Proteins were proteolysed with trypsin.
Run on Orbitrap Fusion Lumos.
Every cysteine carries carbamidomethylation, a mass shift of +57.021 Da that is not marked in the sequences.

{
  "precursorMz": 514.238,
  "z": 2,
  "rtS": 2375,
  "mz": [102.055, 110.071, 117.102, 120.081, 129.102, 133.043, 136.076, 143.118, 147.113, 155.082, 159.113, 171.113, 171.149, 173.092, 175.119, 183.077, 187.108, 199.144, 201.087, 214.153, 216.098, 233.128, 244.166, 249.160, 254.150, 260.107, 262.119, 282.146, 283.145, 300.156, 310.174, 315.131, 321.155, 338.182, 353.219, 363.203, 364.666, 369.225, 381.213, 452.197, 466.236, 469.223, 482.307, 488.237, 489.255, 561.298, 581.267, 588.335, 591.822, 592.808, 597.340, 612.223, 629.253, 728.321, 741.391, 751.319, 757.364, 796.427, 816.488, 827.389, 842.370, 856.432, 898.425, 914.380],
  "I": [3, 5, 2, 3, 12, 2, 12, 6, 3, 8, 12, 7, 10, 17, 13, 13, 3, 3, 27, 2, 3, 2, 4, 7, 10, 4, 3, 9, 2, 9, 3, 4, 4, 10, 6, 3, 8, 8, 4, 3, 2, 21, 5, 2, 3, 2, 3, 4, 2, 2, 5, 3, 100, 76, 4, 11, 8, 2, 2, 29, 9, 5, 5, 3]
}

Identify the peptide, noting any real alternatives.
{"EAVVCMYR": "confident, 99%"}

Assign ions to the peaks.
175.119: y1; 338.182: y2; 469.223: y3; 629.253: y4; 315.131: y4^2+; 728.321: y5; 364.666: y5^2+; 827.389: y6; 898.425: y7; 201.087: b2; 300.156: b3; 321.155: y2-NH3; 452.197: y3-NH3; 612.223: y4-NH3; 183.077: b2-H2O; 282.146: b3-H2O; 381.213: b4-H2O; 102.055: a1; 173.092: a2; 143.118: int(AV-CO); 171.113: int(AV); 171.149: int(VV-CO); 199.144: int(VV); 260.107: int(VC); 133.043: C(cam) immonium; 136.076: Y immonium